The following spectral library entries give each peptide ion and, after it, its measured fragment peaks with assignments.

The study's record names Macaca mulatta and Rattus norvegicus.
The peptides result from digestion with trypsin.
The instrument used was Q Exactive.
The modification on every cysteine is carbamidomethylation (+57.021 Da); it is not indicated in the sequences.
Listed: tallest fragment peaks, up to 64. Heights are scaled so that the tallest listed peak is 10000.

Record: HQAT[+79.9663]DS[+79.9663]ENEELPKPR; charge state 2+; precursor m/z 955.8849
136.0617=355|138.0546=258|
153.1022=289|155.0925=255|
168.0649=281|171.1133=195|
175.1189=743 "y1"|195.0887=198|
231.0968=402|249.0976=720 "b2-NH3"|
266.1245=1278 "b2"|272.1718=769 "y2"|
278.1487=759|294.1791=224|
330.0576=324|337.1243=1632|
337.1602=285 "b3"|369.1093=242|
373.2166=257|374.2204=295|
415.1713=224|416.2241=301|
420.1985=282 "b4-H3PO4"|497.3178=1302 "y4"|
509.4192=239|522.2901=323|
543.2695=356|555.3171=280|
556.3281=803|610.4041=336 "y5"|
671.3442=334|712.3660=249|
739.3516=1077|775.8640=245|
794.4599=353|831.8759=316|
839.4439=330|840.4027=359|
849.3975=396|857.4540=10000|
857.9096=2893|858.4330=3203|
866.9189=319|867.4254=431|
875.4572=427|892.4413=443|
906.3945=393|906.8881=1758|
1056.9944=267|1066.0150=1008|
1180.5852=359 "y10-H3PO4"|1295.0934=343|
1295.6132=353 "y11-H3PO4"|1367.6018=274|
1378.6355=322|1449.6965=1143|
1709.7208=703
Conf.: 99%

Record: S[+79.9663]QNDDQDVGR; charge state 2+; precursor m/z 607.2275
84.0444=1125 "Imm-Q-NH3"|84.0809=8018|
87.0553=1967 "Imm-N"|88.0395=827 "Imm-D"|
102.0548=1143|110.0713=892|
112.0504=5669|112.0865=2566 "Imm-R-NH3"|
129.1018=9590|130.0857=2012|
136.0612=5747|147.1119=3569|
152.0560=2333|159.0749=1005|
170.0907=1151|175.1181=7676 "y1"|
181.0599=2126|187.0713=969|
198.0862=4507 "b2-H3PO4"|215.1120=1007 "y2-NH3"|
217.0823=1012|218.1484=983|
232.1391=9399 "y2"|244.1395=884|
244.1641=9165|266.1484=947|
272.1690=969|278.0745=939|
295.1017=3230|312.1284=5649 "b3-H3PO4"|
331.2080=7095 "y3"|363.8355=2480|
364.1242=1884|371.2387=4482|
427.1544=943 "b4-H3PO4"|440.2823=2070|
446.2334=5586 "y4"|462.8819=2549|
480.8919=2773|491.2903=862|
492.8905=2917|504.2407=861|
508.8870=932|508.9564=1000|
509.3041=10000|510.9001=1801|
535.2108=930|536.2620=4482|
538.8963=1158|548.8109=3005|
557.2600=1150 "y5-NH3"|557.8120=902|
558.2709=7568|559.2350=2059|
567.2763=1859|574.2907=6113 "y5"|
598.2537=2303|689.3154=5332 "y6"|
745.3068=3098|801.3646=4492|
804.3436=9517 "y7"|901.3599=2727 "y8-NH3"|
918.3871=6348 "y8"|919.3739=1859
Conf.: 99%

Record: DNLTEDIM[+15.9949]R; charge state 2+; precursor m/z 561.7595
84.0447=2771 "Imm-E-H2O"|84.0811=4467|
86.0967=9978 "Imm-L/I"|88.0396=2092 "a1"|
101.0711=3096|102.0550=1629 "Imm-E"|
105.0366=940|110.0713=4879|
112.0870=1691 "Imm-R-NH3"|120.0806=1719|
129.1020=6677|130.0859=1645|
133.0606=1138|136.0749=2854|
137.0086=2185|147.1123=2349|
157.1080=1229 "y1-H2O"|158.0920=1692 "y1-NH3"|
172.0601=1144|173.1281=9908|
175.1185=6936 "y1"|183.1479=971|
185.0550=1541|193.0969=1401|
201.1227=2185|202.0818=1735 "a2"|
212.0664=1160 "b2-H2O"|213.0498=1419 "b2-NH3"|
230.0765=10000 "b2"|243.1322=860|
244.1641=938|259.0908=901|
266.1599=1158|271.1743=913|
284.1714=1485|288.2019=1353|
298.1361=989|341.2177=3320|
343.1586=893 "b3"|371.2389=1313 "y3-CH4SO"|
409.1704=897|416.2605=1383|
435.2375=1198 "y3"|486.2680=1475 "y4-CH4SO"|
545.3065=1141|550.2590=1850 "y4"|
552.2858=860|552.7739=8401|
577.2714=1694|615.3064=3113 "y5-CH4SO"|
679.3077=3306 "y5"|699.4073=952|
706.3116=2034|716.3547=6430 "y6-CH4SO"|
732.8681=1091|734.3580=1702|
780.3503=4087 "y6"|829.4334=1435 "y7-CH4SO"|
830.4195=878|834.3680=1891|
893.4367=1193 "y7"|919.4615=1347|
947.4589=1164|965.4655=1996
Conf.: 98%

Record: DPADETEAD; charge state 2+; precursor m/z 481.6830
69.9159=116|70.0656=909 "Imm-P"|
72.0813=429|74.0242=1042|
74.0605=181 "Imm-T"|84.0447=1372 "Imm-E-H2O"|
84.0812=120|85.0293=121|
88.0397=2312 "a1"|97.4864=174|
102.0552=2045 "Imm-E"|112.0507=144|
116.0341=2048 "y1-H2O"|130.0498=436|
134.0446=10000 "y1"|136.0614=328|
141.0653=102|141.1017=330 "internal-PA-CO"|
155.0801=101|169.0970=550 "internal-PA"|
185.0918=667 "a2"|187.0709=739 "y2-H2O"|
205.0814=3818 "y2"|213.0862=1255 "b2"|
231.0966=460 "internal-ET"|245.0760=555 "internal-DE"|
284.1236=3127 "b3"|302.1322=144 "internal-TEA"|
306.1199=146|324.1208=162|
328.1136=394 "internal-DET-H2O"|342.1301=189|
346.1237=517 "internal-DET"|381.1393=118 "b4-H2O"|
384.2231=117|385.1716=121|
395.1600=136|399.1502=2092 "b4"|
413.1660=1262 "internal-PADE"|457.1555=462|
475.1695=117 "internal-DETE"|496.2027=753|
500.1940=415 "a5"|510.1812=329 "b5-H2O"|
528.1924=1865 "b5"|585.2191=158|
593.2197=431|611.2286=2041 "b6-H2O"|
629.2404=1207 "b6"|636.3165=148|
714.2565=110|722.2617=134|
740.2761=999 "b7-H2O"|758.2804=755 "b7"|
811.3104=121 "b8-H2O"
Conf.: 99%